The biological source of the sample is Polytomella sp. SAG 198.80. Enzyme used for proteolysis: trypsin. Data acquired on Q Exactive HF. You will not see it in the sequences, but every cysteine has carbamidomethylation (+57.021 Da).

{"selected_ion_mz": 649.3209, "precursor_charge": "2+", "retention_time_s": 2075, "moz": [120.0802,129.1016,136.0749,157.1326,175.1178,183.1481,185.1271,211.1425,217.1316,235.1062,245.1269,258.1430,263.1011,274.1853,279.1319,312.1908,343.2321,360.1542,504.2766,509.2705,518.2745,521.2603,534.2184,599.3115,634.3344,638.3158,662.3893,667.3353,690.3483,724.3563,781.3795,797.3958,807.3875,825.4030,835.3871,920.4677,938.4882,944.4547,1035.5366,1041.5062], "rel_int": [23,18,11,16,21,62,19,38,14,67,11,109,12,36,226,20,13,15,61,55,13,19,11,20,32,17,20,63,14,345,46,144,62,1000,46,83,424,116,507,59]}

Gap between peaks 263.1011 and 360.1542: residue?
A gap of 97.0531 fits proline (P), residue mass 97.0528.

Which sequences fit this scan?
1. DFPLTGYTEVR (0.99)

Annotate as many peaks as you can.
| m/z | ion |
|---|---|
| 120.0802 | F immonium |
| 136.0749 | Y immonium |
| 175.1178 | y(1)+ |
| 183.1481 | internal-PL-CO |
| 211.1425 | internal-PL |
| 217.1316 | internal-FP-CO |
| 235.1062 | a(2)+ |
| 245.1269 | internal-FP |
| 263.1011 | b(2)+ |
| 274.1853 | y(2)+ |
| 312.1908 | internal-PLT |
| 360.1542 | b(3)+ |
| 504.2766 | y(4)+ |
| 509.2705 | y(9)-H2O++ |
| 518.2745 | y(9)++ |
| 667.3353 | y(5)+ |
| 724.3563 | y(6)+ |
| 807.3875 | y(7)-H2O+ |
| 825.4030 | y(7)+ |
| 920.4677 | y(8)-H2O+ |
| 938.4882 | y(8)+ |
| 1035.5366 | y(9)+ |

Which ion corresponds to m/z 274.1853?
The identity of the m/z 274.1853 peak is y(2)+: the last 2 residues (VR), charge 1+.

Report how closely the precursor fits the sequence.
Error -6.0 ppm vs. calculated m/z 649.3248.

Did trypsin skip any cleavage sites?
Zero.